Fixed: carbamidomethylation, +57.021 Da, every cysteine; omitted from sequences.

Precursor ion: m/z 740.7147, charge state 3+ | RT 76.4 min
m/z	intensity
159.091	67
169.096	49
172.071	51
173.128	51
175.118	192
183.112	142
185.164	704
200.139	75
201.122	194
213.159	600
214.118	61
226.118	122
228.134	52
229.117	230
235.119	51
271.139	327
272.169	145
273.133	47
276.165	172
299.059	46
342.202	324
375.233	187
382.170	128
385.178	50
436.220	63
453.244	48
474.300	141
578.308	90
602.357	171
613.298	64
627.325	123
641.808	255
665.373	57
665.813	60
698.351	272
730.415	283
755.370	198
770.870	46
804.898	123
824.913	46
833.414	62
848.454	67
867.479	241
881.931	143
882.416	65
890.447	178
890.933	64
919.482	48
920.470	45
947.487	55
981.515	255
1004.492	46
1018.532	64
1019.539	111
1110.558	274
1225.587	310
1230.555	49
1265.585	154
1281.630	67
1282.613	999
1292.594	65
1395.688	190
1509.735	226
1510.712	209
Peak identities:
172.071,internal NG
173.128,internal VT-28
175.118,y1
183.112,internal VT-18
185.164,a2
200.139,internal NI-28
201.122,internal VT
213.159,b2
214.118,internal VN
228.134,internal NI
229.117,internal VE
271.139,internal VNG
276.165,y2
342.202,b3
375.233,y3
385.178,internal NGVN
474.300,y4
602.357,y5
613.298,y10^2+
641.808,y11^2+
698.351,y12^2+
730.415,y6
755.370,y13^2+
804.898,y14^2+
824.913,y15-17^2+
833.414,y15^2+
867.479,y7
881.931,y16-17^2+
890.447,y16^2+
981.515,y8
1004.492,y18^2+
1225.587,y10
1265.585,y11-17
1282.613,y11
1395.688,y12
1509.735,y13
Top hit: IVEVNGVNIGN[Deamidated]ENHQQVVTR
Confidence: near certain, 98%
Alternative assignments: none found
Modified residues: deamidation on N11; Molecular formula: C93H154N30O33; Precursor mass error: -3.2 ppm; Explained intensity: 77%; Bond coverage: 17 of 19; Observed mass: 2219.122 Da

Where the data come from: In terms of species, the sample is from Mytilus edulis. The sample: material: digestive gland mitochondria; extract: phosphoprotein enrichment; treatment: normoxic control. The proteins were cleaved with trypsin. The peptides were measured on Q Exactive.